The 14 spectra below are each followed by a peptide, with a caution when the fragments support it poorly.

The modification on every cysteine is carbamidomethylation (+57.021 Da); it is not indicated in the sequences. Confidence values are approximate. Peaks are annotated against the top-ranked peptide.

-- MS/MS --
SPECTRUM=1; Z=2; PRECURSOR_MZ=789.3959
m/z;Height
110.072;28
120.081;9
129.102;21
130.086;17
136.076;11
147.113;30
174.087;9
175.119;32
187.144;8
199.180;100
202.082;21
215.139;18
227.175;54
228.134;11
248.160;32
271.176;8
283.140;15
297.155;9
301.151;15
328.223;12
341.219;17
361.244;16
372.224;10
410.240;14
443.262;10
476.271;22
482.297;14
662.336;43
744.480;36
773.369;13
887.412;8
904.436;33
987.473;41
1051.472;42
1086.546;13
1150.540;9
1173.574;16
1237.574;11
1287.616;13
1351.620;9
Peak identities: 147.113: y1, 248.160: y2, 361.244: y3, 476.271: y4, 662.336: y6, 904.436: y8, 1051.472: y9, 1150.540: y10, 1237.574: y11, 1351.620: y12, 227.175: b2, 341.219: b3, 129.102: y1-H2O, 130.086: y1-NH3, 773.369: y7-NH3, 887.412: y8-NH3, 987.473: y9-CH4SO, 1086.546: y10-CH4SO, 1173.574: y11-CH4SO, 1287.616: y12-CH4SO, 410.240: b4-H2O, 199.180: a2, 174.087: internal-NS-CO, 187.144: internal-LT-CO, 202.082: internal-NS, 215.139: internal-LT, 228.134: internal-LN, 283.140: internal-NSV-H2O, 301.151: internal-NSV
Proposed peptide: LLNSVM[Oxidation]NQGEDLTK, probability 99%
Chemical formula: C65H112N18O25S
Error: +0.4 ppm
Intensity explained: 79%

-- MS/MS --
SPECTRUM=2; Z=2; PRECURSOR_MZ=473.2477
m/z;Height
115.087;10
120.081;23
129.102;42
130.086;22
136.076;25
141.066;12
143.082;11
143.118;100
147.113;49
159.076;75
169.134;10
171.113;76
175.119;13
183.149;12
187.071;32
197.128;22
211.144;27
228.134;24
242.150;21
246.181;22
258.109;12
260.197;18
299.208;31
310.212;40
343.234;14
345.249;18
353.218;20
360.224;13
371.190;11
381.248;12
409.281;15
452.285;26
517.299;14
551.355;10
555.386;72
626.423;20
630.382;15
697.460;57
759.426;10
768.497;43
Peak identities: 147.113: y1, 260.197: y2, 517.299: y4, 630.382: y5, 759.426: y6, 187.071: b2, 129.102: y1-H2O, 130.086: y1-NH3, 159.076: a2, 371.190: internal-IEQ
Proposed peptide: DAEIEQLK, probability 99%
Chemical formula: C40H68N10O16
Error: -0.7 ppm
Intensity explained: 26%
Protein's organism: Spodoptera frugiperda

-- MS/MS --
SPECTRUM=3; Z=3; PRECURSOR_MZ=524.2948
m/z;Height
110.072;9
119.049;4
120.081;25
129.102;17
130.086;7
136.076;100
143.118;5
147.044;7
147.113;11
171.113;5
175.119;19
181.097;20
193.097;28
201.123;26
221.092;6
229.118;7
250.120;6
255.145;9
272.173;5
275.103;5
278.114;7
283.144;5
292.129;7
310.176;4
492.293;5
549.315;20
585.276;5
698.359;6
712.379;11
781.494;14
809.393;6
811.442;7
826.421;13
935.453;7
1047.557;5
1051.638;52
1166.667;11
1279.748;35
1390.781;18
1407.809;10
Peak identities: 175.119: y1, 272.173: y2, 781.494: y7, 1051.638: y9, 1166.667: y10, 1279.748: y11, 1407.809: y12, 292.129: b2, 255.145: y2-NH3, 1390.781: y12-NH3, 275.103: b2-NH3, 201.123: internal-SL, 229.118: internal-LD, 136.076: imm Y
Proposed peptide: YQLDNRPVSLLPR, probability 99%
Chemical formula: C70H115N21O20
Error: -0.1 ppm
Intensity explained: 56%

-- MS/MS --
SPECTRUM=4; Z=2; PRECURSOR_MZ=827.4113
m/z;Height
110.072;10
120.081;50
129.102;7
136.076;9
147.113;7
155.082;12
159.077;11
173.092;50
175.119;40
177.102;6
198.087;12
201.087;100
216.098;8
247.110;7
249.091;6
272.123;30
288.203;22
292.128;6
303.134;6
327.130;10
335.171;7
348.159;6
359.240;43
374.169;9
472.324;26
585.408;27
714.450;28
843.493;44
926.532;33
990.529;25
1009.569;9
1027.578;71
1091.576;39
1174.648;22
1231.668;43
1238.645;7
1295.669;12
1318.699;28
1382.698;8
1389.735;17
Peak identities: 175.119: y1, 288.203: y2, 359.240: y3, 472.324: y4, 585.408: y5, 714.450: y6, 843.493: y7, 990.529: y8, 1091.576: y9, 1238.645: y10, 1295.669: y11, 1382.698: y12, 201.087: b2, 272.123: b3, 926.532: y8-CH4SO, 1027.578: y9-CH4SO, 1174.648: y10-CH4SO, 1231.668: y11-CH4SO, 1318.699: y12-CH4SO, 1389.735: y13-CH4SO, 173.092: a2, 159.077: internal-AS, 198.087: internal-ASG-H2O, 216.098: internal-ASG, 249.091: internal-TM[Oxidation], 292.128: internal-SGF, 120.081: imm F
Proposed peptide: AEASGFTM[Oxidation]EELLALR, probability 99%
Chemical formula: C71H116N18O25S
Error: +0.0 ppm
Intensity explained: 88%

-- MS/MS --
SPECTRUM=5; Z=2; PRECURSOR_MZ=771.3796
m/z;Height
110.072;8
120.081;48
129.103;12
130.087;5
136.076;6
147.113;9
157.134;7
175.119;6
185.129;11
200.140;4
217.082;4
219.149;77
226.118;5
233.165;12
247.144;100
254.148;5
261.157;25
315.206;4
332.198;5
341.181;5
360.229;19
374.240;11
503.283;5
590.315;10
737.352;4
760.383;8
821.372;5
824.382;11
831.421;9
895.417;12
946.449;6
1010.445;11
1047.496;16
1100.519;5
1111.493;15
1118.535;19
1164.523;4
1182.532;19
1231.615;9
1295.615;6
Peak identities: 147.113: y1, 261.157: y2, 374.240: y3, 503.283: y4, 590.315: y5, 737.352: y6, 824.382: y7, 895.417: y8, 1010.445: y9, 1111.493: y10, 1182.532: y11, 1295.615: y12, 247.144: b2, 360.229: b3, 129.103: y1-H2O, 130.087: y1-NH3, 760.383: y7-CH4SO, 831.421: y8-CH4SO, 946.449: y9-CH4SO, 1047.496: y10-CH4SO, 1118.535: y11-CH4SO, 1164.523: y11-H2O, 1231.615: y12-CH4SO, 219.149: a2, 157.134: internal-IA-CO, 185.129: internal-IA, 217.082: internal-TD, 332.198: internal-FIA, 120.081: imm F
Proposed peptide: VFIATDASM[Oxidation]SEINK, probability 99%
Chemical formula: C66H108N16O24S
Error: +0.2 ppm
Intensity explained: 88%
Protein's organism: Spodoptera frugiperda

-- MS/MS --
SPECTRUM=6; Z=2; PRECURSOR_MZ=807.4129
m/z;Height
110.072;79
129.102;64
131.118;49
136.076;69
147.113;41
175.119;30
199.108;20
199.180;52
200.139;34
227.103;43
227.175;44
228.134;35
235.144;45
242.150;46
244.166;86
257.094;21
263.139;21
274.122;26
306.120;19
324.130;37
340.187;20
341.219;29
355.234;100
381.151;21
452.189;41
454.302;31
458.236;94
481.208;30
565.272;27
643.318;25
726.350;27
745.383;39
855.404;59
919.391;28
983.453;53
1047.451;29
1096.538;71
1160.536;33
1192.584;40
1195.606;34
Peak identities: 147.113: y1, 244.166: y2, 324.130: b3, 381.151: b4, 452.189: b5, 565.272: b6, 129.102: y1-H2O, 306.120: b3-H2O, 242.150: internal-GAI, 355.234: internal-GAIL, 110.072: imm H, 136.076: imm Y
Proposed peptide: DAHGAILVYDVSEPK, probability 90%
Chemical formula: C72H112N18O24
Error: +1.0 ppm
Intensity explained: 37%

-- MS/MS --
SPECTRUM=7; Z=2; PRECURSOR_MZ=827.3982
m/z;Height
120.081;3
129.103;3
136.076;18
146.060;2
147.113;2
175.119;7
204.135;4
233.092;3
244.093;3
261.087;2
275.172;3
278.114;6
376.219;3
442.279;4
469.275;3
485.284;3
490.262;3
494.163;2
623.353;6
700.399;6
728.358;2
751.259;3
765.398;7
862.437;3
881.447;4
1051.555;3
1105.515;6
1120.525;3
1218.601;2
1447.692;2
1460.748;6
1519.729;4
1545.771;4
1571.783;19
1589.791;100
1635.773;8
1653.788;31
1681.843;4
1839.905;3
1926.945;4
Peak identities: 175.119: y1, 728.358: b6, 1105.515: b9, 1218.601: b10, 485.284: y4-CH4SO, 862.437: y7-CH4SO, 1120.525: y9-CH4SO, 1460.748: y12-CH4SO, 1653.788: precursor, 120.081: imm F
Proposed peptide: EALREEFTELM[Oxidation]NR, probability 90%
Chemical formula: C69H112N20O25S
Error: -0.6 ppm
Intensity explained: 22%

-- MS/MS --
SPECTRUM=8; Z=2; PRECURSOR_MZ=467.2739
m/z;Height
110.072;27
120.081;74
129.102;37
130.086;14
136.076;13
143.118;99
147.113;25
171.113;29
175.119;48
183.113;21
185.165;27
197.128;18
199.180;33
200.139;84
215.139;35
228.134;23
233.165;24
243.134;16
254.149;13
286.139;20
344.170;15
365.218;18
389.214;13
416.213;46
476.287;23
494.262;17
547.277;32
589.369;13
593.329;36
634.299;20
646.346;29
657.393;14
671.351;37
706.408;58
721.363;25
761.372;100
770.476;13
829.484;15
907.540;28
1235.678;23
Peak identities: 147.113: y1, 365.218: y3, 494.262: y4, 593.329: y5, 706.408: y6, 228.134: b2, 129.102: y1-H2O, 130.086: y1-NH3, 200.139: a2, 120.081: imm F
Proposed peptide: NLLVEFAK, probability 99%
Chemical formula: C44H72N10O12
Error: +0.1 ppm
Intensity explained: 31%

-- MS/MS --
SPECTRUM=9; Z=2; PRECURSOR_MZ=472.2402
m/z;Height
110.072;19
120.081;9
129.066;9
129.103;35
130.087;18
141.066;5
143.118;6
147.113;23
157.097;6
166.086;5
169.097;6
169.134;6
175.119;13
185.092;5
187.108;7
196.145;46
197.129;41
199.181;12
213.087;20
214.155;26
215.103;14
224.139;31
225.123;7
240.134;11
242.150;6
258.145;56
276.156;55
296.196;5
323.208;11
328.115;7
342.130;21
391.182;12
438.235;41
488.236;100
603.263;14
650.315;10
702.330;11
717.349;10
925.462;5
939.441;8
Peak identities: 147.113: y1, 276.156: y2, 391.182: y3, 488.236: y4, 603.263: y5, 702.330: y6, 242.150: b2, 129.103: y1-H2O, 130.087: y1-NH3, 258.145: y2-H2O, 224.139: b2-H2O, 225.123: b2-NH3, 323.208: b3-H2O, 438.235: b4-H2O, 650.315: b6-H2O, 214.155: a2, 185.092: internal-DP-CO, 187.108: internal-VD-CO, 213.087: internal-DP, 215.103: internal-VD, 328.115: internal-DPD, 342.130: internal-PDE
Proposed peptide: QLVDPDEK, probability 99%
Chemical formula: C40H66N10O16
Error: +0.0 ppm
Intensity explained: 71%

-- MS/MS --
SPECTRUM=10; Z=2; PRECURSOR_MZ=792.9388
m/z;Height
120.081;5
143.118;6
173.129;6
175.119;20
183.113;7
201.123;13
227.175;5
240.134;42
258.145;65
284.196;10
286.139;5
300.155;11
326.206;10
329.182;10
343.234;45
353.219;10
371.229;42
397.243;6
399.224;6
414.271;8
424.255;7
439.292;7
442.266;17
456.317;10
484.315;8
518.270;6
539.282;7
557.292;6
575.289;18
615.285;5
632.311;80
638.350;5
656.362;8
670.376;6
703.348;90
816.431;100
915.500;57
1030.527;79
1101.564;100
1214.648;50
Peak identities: 175.119: y1, 518.270: y6, 575.289: y7, 632.311: y8, 703.348: y9, 816.431: y10, 915.500: y11, 1030.527: y12, 1101.564: y13, 1214.648: y14, 201.123: b2, 258.145: b3, 371.229: b4, 484.315: b5, 670.376: b7, 615.285: y8-NH3, 183.113: b2-H2O, 240.134: b3-H2O, 353.219: b4-H2O, 173.129: a2, 343.234: a4, 456.317: a5, 227.175: internal-LL, 284.196: internal-GLL, 286.139: internal-ADV, 300.155: internal-LAD, 399.224: internal-LADV
Proposed peptide: LSGLLADVLAGGGSGAAR, probability 99%
Chemical formula: C67H117N21O23
Error: -0.0 ppm
Intensity explained: 90%

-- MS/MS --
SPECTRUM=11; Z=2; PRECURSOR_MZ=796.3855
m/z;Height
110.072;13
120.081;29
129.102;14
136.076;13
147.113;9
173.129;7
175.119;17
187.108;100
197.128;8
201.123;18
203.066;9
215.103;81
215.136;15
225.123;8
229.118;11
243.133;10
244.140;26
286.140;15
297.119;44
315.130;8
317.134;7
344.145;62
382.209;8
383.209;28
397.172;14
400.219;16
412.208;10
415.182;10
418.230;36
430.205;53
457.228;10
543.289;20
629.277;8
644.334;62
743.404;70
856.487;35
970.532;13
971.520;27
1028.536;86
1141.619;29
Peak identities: 147.113: y1, 418.230: y4, 203.066: b2, 129.102: y1-H2O, 400.219: y4-H2O
Proposed peptide: DSSDVDLESLLPSSK, probability 60%

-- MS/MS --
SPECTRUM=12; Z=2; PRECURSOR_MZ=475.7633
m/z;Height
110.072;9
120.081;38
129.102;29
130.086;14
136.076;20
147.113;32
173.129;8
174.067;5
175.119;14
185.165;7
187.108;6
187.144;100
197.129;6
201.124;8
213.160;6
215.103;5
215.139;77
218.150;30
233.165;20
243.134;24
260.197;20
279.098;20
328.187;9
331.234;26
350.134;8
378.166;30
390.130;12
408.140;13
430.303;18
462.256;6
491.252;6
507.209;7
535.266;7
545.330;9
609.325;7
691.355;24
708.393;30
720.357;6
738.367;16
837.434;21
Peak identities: 147.113: y1, 218.150: y2, 331.234: y3, 430.303: y4, 545.330: y5, 708.393: y6, 837.434: y7, 243.134: b2, 129.102: y1-H2O, 130.086: y1-NH3, 201.124: y2-NH3, 215.139: a2, 185.165: internal-VL-CO, 187.108: internal-DV-CO, 213.160: internal-VL, 215.103: internal-DV, 279.098: internal-YD, 328.187: internal-DVL, 378.166: internal-YDV, 390.130: internal-EYD-H2O, 408.140: internal-EYD, 491.252: internal-YDVL, 507.209: internal-EYDV, 136.076: imm Y
Proposed peptide: IEYDVLAK, probability 99%
Chemical formula: C44H71N9O14
Error: -0.0 ppm
Intensity explained: 61%

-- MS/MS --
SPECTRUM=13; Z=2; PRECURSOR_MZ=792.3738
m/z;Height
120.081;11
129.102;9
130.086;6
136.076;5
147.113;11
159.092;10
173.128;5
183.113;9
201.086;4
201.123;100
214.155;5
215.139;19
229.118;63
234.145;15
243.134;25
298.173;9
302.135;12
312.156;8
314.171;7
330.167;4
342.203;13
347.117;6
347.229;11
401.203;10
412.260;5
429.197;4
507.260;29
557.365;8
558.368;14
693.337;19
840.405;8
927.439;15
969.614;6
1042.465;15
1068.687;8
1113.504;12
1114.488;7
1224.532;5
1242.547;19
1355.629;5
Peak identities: 147.113: y1, 234.145: y2, 347.229: y3, 507.260: y4, 693.337: y5, 840.405: y6, 927.439: y7, 1042.465: y8, 1113.504: y9, 1242.547: y10, 1355.629: y11, 229.118: b2, 342.203: b3, 129.102: y1-H2O, 130.086: y1-NH3, 1224.532: y10-H2O, 201.123: a2, 201.086: internal-EA, 215.139: internal-IE-CO, 243.134: internal-IE, 314.171: internal-IEA, 347.117: internal-WC, 429.197: internal-IEAD, 120.081: imm F, 159.092: imm W
Proposed peptide: DIIEADSFWCLSK, probability 99%
Chemical formula: C71H106N16O23S
Error: -0.4 ppm
Intensity explained: 79%

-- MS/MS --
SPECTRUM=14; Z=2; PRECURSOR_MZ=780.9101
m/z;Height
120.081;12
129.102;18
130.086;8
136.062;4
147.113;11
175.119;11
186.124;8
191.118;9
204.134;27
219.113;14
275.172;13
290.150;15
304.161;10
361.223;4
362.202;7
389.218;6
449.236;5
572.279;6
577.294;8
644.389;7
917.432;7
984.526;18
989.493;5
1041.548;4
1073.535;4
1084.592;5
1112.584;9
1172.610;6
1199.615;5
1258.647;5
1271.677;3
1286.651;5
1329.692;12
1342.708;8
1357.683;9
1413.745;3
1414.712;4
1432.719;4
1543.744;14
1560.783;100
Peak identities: 147.113: y1, 204.134: y2, 275.172: y3, 362.202: y4, 449.236: y5, 577.294: y7, 917.432: y10, 1073.535: y11, 1172.610: y12, 1271.677: y13, 1342.708: y14, 1413.745: y15, 219.113: b2, 290.150: b3, 389.218: b4, 644.389: b6, 984.526: b9, 1041.548: b10, 1112.584: b11, 1199.615: b12, 1286.651: b13, 1357.683: b14, 1414.712: b15, 129.102: y1-H2O, 130.086: y1-NH3, 186.124: y2-H2O, 191.118: a2, 361.223: a4, 1084.592: a11, 1258.647: a13, 1329.692: a14, 120.081: imm F
Proposed peptide: FAAVVRPQDGASSAGK, probability 99%
Chemical formula: C67H109N21O22
Error: +0.0 ppm
Intensity explained: 64%

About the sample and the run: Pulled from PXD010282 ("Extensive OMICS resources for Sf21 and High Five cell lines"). The study's record names Spodoptera frugiperda and Trichoplusia ni. Digested with trypsin. Peaks come from MaxQuant's processed lists, in which most multiply charged fragments are given as 1+.